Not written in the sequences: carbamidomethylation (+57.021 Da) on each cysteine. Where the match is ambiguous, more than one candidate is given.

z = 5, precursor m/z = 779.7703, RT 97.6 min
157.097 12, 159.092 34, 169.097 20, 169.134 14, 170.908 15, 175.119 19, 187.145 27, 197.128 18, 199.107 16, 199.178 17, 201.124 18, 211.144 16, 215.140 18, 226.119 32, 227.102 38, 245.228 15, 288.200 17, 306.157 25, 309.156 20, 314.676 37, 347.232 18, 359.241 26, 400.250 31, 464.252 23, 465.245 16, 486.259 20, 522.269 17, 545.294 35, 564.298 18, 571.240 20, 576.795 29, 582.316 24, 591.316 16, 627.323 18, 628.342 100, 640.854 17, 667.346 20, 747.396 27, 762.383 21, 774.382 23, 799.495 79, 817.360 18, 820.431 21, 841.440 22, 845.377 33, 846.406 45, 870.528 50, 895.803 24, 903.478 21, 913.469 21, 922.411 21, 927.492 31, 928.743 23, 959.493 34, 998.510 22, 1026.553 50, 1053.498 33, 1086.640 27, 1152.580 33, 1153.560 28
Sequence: TLY(ph)EEAEEASDISQQVANLAISPTTPGPSWPGDALR with an M+1 precursor
Confidence: outside chance, 15%
Could also be: TLYEEAEEASDISQQVANLAIS(ph)PTTPGPSWPGDALR with an M+1 precursor - outside chance, 15%; TLYEEAEEAS(ph)DISQQVANLAISPTTPGPSWPGDALR with an M+1 precursor - outside chance, 15%; TLYEEAEEASDIS(ph)QQVANLAISPTTPGPSWPGDALR with an M+1 precursor - outside chance, 10%
Measured neutral mass: 3893.815 Da (M+1 peak)
Peak identities, taking the likeliest candidate: 628.342 (y6+) | 314.676 (y6++) | 159.092 (W immonium) | 1152.580 (y11+) | 576.795 (y11++) | 187.145 (a2+) | 359.241 (y3+) | 306.157 (y6-NH3++) | 998.510 (y9+) | 175.119 (y1+) | 627.323 (y12++) | 197.128 (b2-H2O+) | 215.140 (b2+) | 288.200 (y2+)

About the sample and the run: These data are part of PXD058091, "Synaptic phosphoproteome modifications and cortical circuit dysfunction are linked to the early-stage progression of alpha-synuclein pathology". Taxonomy: Mus musculus. Sample conditions: strain: C57; material: sensorimotor cortex homogenate; treatment: alpha-synuclein preformed fibrils; time: 3 months post-injection; extract: phosphopeptide enrichment (PolyMAC). Proteins were cut into peptides with trypsin. Spectra were recorded on Orbitrap Fusion Lumos using HCD fragmentation.